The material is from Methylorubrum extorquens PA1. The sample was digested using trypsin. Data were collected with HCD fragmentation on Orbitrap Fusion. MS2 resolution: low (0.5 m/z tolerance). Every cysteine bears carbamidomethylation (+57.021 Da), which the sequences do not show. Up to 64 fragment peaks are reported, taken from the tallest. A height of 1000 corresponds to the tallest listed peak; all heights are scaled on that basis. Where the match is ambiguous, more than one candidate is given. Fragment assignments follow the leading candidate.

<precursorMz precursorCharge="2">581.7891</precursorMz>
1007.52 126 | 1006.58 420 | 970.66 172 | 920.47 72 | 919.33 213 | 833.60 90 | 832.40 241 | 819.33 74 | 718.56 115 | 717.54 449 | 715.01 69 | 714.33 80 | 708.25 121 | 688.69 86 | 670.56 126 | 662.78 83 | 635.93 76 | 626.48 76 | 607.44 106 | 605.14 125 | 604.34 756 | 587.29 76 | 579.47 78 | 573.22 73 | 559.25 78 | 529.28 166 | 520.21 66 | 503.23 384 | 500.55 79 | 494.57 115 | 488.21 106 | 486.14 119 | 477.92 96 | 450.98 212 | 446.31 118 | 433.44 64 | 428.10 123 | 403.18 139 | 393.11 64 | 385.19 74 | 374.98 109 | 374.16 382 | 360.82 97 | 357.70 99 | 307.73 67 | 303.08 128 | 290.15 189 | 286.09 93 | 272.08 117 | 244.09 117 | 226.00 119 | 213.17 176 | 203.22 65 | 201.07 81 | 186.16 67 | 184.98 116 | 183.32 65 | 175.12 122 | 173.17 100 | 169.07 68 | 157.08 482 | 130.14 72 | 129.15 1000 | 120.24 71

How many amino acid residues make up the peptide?
A total of 10 residues.

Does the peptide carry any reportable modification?
Reportable modification: yes; carbamylation on the N-terminus.

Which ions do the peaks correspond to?
175.12: y1
374.16: y3
503.23: y4
604.34: y5
717.54: y6
832.40: y7
919.33: y8
1006.58: y9
157.08: b1
244.09: b2
446.31: b4
559.25: b5
286.09: y2-NH3
587.29: y5-NH3
428.10: b4-H2O
129.15: a1
303.08: y2 or a3
374.98: y3 iso1
718.56: y6 iso1
833.60: y7 iso1
920.47: y8 iso1
1007.52: y9 iso1

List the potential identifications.
1) [Carbamyl]-LSSDLTEAQR - fairly confident